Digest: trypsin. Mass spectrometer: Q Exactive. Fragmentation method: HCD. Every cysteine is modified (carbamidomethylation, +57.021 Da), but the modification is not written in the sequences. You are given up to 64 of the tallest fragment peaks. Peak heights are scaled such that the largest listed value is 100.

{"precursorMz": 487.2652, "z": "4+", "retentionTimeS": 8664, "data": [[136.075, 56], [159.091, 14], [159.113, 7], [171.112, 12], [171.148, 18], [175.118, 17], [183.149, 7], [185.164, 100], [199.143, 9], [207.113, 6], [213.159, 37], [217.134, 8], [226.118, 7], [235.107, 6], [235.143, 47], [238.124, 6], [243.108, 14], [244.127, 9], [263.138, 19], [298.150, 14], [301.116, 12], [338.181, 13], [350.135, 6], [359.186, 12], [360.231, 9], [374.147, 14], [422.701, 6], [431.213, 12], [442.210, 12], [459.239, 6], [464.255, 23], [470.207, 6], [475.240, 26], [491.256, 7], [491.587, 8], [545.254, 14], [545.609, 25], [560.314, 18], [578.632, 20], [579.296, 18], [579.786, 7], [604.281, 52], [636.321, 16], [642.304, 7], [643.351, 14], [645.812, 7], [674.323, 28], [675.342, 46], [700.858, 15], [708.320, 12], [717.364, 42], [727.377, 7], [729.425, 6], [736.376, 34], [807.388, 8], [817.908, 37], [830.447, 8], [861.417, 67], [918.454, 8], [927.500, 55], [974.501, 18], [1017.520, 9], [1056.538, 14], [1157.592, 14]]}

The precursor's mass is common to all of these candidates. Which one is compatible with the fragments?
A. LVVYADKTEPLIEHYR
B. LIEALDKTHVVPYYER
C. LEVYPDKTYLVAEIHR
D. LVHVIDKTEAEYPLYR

Select A (LVVYADKTEPLIEHYR). Matches among the b and y ions: 21 for A, 1 for B, 1 for C and 4 for D.

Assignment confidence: near certain
What each peak is: 136.075 = imm Y, 171.148 = internal VV-CO, 175.118 = y1, 185.164 = a2, 199.143 = internal VV, 207.113 = internal YA-CO, 213.159 = b2, 235.107 = internal YA, 235.143 = internal VY-CO, 238.124 = y3 2+, 244.127 = internal DK, 263.138 = internal VY, 338.181 = y2, 350.135 = internal YAD, 359.186 = y5 2+, 464.255 = y7 2+, 475.240 = y3, 491.256 = y12 3+, 491.587 = y12 3+ iso1, 545.609 = y13 3+, 578.632 = y14 3+, 579.296 = y9 2+, 604.281 = y4, 643.351 = y10 2+, 700.858 = y11 2+, 717.364 = y5, 727.377 = y12-H2O 2+, 736.376 = y12 2+, 817.908 = y13 2+, 830.447 = y6, 927.500 = y7, 1056.538 = y8, 1157.592 = y9